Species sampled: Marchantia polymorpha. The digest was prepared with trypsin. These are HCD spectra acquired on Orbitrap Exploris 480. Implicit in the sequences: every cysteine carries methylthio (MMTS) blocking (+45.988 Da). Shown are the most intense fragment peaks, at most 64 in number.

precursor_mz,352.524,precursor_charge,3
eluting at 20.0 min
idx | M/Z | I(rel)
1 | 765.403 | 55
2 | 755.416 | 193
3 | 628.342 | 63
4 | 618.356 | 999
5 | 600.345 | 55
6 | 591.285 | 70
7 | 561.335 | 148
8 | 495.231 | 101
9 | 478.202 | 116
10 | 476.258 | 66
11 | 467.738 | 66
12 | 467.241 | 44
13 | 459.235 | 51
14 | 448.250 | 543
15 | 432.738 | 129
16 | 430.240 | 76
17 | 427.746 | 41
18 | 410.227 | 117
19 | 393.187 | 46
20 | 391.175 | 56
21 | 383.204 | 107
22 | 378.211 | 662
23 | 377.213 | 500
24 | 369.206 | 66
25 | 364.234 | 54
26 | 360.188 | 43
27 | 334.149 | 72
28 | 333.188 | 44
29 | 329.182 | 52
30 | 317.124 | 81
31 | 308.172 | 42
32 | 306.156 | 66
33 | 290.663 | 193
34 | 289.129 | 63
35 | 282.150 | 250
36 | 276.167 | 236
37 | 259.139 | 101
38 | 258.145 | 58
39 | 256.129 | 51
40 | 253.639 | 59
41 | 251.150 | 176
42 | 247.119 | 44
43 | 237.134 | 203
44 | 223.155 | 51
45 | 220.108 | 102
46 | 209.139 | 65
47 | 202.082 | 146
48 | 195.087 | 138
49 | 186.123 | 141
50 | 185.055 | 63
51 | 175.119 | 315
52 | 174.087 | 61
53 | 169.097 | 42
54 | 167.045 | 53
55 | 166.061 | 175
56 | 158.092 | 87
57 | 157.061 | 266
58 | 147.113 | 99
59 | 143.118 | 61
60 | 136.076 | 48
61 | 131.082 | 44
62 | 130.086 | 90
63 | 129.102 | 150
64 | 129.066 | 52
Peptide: SNVHGIATTR (high)
Mods: none | Molecular formula: C43H74N16O15 | Theoretical neutral mass: 1054.5520 Da | Explained intensity: 60% | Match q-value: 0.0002 | Protein match: Uncharacterized protein (AXG93_3052s1140, A0A176WJ33) | Residues: 81-90 | Measured neutral mass: 1054.550 Da
Explained peaks: y_1 = 175.119; y_2 = 276.167; y_3 = 377.213; y_4 = 448.250; y_5 = 561.335; y_6 = 618.356; y_7 = 755.416; y_7++ = 378.211; y_8++ = 427.746; b_2 = 202.082; b_5 = 495.231; y_1-NH3 = 158.092; y_2-NH3 = 259.139; y_3-NH3 = 360.188; y_4-H2O = 430.240; y_6-H2O = 600.345; y_7-H2O++ = 369.206; y_9-NH3++ = 476.258; b_2-NH3 = 185.055; b_5-NH3 = 478.202; b_6-NH3 = 591.285; a_2 = 174.087; int(HG) = 195.087; int(VH-CO) = 209.139; int(VH) = 237.134; int(HGI) = 308.172